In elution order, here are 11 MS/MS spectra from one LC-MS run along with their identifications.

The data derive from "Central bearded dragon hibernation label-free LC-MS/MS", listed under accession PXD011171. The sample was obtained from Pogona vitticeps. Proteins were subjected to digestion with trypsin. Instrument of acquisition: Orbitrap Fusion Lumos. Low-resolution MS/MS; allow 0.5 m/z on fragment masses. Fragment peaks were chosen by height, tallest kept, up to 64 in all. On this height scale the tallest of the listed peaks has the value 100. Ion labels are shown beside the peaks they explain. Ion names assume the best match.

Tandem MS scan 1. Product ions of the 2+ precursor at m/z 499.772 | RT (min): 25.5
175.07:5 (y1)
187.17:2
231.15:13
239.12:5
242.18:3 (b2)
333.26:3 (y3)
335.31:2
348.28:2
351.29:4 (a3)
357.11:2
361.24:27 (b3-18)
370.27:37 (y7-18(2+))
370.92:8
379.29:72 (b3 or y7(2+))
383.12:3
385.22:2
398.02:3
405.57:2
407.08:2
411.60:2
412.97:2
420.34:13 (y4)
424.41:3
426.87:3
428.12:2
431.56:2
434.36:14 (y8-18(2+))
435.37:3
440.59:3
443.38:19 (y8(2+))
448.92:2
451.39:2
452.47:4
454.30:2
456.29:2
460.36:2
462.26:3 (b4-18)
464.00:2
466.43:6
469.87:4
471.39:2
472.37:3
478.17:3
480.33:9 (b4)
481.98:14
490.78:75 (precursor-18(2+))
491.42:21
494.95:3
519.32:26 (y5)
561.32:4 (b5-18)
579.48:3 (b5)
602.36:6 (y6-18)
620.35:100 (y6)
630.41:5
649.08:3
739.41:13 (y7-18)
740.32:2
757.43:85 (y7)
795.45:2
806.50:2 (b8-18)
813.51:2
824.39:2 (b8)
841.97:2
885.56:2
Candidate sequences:
1. [Acetyl]-AKHTVSSAR (very strong, 99%)

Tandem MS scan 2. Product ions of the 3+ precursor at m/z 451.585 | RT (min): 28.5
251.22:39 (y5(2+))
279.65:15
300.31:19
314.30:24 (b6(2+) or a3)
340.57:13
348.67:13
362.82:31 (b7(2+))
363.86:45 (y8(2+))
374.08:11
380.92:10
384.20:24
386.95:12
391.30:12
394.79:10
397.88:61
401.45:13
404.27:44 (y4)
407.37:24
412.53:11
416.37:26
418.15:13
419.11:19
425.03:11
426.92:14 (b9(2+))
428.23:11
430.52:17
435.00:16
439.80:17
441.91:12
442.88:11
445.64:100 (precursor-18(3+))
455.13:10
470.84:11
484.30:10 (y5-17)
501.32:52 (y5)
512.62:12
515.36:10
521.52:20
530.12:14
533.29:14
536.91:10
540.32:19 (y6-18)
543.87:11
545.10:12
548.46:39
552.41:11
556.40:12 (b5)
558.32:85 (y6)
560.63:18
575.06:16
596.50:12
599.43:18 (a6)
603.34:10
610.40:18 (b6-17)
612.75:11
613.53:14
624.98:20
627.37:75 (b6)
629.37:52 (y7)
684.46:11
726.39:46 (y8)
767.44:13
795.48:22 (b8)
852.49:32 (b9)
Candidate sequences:
1. KGRDVAPAGPGATR (very strong, 99%)

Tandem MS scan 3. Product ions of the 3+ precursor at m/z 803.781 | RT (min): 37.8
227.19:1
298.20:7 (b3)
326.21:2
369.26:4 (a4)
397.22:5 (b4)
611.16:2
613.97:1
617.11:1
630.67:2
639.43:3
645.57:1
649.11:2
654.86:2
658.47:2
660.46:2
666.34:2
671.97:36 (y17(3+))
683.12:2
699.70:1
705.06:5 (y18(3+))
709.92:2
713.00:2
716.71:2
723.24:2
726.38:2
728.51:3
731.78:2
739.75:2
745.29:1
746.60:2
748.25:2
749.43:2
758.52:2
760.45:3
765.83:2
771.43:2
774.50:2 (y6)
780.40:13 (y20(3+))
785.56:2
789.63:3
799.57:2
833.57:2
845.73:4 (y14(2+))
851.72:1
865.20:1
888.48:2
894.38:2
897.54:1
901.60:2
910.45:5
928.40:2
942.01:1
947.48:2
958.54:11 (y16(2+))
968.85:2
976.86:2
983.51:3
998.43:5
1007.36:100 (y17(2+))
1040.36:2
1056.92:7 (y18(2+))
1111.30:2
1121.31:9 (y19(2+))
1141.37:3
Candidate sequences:
1. APEVPPEKPARKVVHEEVIER (strong, 90%)

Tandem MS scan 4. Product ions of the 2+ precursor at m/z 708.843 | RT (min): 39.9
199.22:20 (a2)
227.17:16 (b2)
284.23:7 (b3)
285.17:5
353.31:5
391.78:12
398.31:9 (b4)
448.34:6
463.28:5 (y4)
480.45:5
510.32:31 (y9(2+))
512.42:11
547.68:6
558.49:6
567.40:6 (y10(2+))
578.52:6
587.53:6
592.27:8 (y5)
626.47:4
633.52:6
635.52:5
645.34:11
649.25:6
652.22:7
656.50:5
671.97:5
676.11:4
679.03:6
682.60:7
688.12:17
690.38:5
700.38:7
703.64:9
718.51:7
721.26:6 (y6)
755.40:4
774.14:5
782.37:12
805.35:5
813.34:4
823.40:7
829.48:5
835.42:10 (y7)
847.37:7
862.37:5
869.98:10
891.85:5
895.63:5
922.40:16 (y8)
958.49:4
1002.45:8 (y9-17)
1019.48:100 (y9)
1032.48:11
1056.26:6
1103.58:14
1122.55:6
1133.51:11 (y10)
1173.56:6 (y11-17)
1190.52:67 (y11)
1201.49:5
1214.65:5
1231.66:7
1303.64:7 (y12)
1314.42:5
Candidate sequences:
1. ILGNPSNEEMNAK (very strong, 99%)

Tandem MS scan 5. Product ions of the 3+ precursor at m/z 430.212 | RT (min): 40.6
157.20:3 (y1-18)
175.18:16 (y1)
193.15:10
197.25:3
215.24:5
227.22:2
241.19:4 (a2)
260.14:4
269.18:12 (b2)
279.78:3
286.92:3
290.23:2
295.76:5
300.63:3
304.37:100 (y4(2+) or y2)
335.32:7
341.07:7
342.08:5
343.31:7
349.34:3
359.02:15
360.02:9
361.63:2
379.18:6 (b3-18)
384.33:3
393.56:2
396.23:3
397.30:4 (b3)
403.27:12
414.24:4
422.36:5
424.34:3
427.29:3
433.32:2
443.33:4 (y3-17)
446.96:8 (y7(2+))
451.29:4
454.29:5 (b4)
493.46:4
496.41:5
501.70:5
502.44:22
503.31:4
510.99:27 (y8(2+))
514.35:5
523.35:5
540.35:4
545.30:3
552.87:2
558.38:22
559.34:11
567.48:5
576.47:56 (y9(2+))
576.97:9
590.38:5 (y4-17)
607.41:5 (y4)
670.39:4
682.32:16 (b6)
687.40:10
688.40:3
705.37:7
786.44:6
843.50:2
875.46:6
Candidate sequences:
1. HMQGIDFRER (very strong, 99%)

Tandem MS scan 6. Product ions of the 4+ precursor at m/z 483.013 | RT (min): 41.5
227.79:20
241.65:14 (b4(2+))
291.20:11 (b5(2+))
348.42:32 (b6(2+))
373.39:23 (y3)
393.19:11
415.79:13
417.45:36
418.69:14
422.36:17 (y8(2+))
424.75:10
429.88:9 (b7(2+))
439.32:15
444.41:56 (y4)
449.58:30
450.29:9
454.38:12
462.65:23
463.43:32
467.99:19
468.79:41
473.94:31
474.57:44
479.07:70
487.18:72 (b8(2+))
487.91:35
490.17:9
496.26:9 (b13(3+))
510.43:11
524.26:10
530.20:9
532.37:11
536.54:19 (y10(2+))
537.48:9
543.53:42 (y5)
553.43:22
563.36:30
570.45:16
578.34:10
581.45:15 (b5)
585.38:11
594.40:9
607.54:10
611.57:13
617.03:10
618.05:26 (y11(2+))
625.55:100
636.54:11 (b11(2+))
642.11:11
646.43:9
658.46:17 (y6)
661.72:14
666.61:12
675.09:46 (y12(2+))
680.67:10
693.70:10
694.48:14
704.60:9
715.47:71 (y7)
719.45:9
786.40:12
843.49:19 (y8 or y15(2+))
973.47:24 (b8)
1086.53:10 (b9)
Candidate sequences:
1. SRTHVNYDIKGDVAVVR (very strong, 99%)

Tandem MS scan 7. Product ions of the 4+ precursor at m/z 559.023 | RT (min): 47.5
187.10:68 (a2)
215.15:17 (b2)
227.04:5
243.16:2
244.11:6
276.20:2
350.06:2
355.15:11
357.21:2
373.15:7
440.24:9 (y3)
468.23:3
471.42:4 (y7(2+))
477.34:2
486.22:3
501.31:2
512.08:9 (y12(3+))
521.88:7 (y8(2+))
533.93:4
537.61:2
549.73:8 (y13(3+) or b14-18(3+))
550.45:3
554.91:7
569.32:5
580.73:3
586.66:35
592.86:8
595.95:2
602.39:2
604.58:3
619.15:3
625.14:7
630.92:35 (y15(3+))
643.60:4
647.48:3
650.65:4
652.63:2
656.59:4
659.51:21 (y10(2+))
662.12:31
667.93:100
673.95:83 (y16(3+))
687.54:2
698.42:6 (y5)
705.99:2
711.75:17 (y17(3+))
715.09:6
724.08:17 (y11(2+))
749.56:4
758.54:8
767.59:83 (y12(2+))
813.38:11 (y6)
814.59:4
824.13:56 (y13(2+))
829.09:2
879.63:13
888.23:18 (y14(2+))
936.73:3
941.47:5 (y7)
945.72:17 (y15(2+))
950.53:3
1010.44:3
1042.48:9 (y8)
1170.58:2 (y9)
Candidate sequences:
1. TLEDQLSEFKTKDEEHQR (very strong, 99%)

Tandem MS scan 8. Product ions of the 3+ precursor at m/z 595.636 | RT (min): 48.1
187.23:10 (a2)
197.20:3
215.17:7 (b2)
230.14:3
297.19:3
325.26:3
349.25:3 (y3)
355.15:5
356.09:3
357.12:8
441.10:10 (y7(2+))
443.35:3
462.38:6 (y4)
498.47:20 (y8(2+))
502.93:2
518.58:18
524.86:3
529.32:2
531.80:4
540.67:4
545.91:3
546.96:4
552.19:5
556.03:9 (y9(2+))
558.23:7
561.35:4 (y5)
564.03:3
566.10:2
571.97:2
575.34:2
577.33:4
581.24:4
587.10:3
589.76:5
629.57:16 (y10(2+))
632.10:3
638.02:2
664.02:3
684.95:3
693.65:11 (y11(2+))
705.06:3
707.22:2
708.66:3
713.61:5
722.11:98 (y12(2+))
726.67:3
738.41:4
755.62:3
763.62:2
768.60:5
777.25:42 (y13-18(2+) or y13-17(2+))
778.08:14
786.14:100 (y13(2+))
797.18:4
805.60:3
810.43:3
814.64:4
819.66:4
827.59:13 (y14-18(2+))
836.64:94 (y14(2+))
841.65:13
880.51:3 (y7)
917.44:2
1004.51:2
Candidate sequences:
1. ITQGQFDDRYVLSSR (very strong, 99%)

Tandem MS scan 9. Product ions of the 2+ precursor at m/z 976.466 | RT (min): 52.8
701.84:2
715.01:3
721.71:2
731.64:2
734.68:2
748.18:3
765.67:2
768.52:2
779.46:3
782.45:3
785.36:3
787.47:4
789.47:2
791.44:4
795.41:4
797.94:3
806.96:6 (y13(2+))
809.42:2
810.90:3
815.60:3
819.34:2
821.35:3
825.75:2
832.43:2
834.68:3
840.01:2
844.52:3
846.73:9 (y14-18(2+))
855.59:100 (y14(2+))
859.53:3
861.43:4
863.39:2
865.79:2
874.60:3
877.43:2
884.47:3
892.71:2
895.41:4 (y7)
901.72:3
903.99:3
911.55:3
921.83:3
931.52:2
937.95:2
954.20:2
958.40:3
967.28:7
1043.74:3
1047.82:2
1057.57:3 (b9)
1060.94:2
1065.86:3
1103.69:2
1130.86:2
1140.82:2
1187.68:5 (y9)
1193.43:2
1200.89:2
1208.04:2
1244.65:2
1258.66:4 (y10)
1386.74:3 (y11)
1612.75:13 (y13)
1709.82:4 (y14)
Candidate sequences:
1. ELPPEQAEYC[Carbamidomethyl]ISRMTK (very strong, 99%)

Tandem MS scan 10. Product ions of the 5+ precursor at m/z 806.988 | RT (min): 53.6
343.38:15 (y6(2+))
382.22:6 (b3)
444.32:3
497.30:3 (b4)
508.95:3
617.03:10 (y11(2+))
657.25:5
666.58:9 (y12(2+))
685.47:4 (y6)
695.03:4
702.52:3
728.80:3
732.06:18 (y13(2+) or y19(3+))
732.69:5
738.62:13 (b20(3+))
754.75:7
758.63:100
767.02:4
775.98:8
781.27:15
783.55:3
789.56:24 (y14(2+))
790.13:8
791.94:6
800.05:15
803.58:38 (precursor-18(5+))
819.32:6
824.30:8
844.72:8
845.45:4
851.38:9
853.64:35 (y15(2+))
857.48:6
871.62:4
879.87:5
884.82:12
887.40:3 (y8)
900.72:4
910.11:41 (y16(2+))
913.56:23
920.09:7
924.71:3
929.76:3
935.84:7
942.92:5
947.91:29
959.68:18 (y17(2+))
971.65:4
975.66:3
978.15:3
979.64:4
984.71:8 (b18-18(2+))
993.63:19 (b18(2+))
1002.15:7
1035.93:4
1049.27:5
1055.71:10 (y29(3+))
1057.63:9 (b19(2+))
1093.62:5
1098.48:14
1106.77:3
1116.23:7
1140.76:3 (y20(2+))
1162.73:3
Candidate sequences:
1. MLHDNQQGSSQPRQSGSFKVLQDMVSEESDGRPVTR (very strong, 99%)

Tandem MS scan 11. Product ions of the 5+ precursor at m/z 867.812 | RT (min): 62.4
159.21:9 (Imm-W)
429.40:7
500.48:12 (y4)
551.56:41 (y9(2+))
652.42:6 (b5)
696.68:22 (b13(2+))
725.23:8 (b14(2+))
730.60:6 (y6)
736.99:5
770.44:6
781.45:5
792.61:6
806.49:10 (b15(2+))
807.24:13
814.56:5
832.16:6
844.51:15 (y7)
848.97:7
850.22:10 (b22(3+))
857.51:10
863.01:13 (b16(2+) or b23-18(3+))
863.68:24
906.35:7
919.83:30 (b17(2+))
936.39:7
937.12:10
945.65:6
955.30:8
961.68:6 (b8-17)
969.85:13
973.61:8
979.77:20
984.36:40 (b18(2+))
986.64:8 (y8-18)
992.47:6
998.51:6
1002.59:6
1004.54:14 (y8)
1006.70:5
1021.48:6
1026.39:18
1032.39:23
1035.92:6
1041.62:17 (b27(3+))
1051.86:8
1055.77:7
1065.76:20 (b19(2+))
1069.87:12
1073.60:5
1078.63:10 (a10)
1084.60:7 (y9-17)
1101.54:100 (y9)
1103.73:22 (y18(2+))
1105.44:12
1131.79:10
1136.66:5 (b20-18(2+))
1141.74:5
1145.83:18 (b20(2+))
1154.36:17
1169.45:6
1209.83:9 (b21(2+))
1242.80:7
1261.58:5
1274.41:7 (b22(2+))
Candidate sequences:
1. WRPPDRIGAGGIDGYLIEYC[Carbamidomethyl]KEGSDEWIPC[Carbamidomethyl]NTEPVER (very strong, 99%)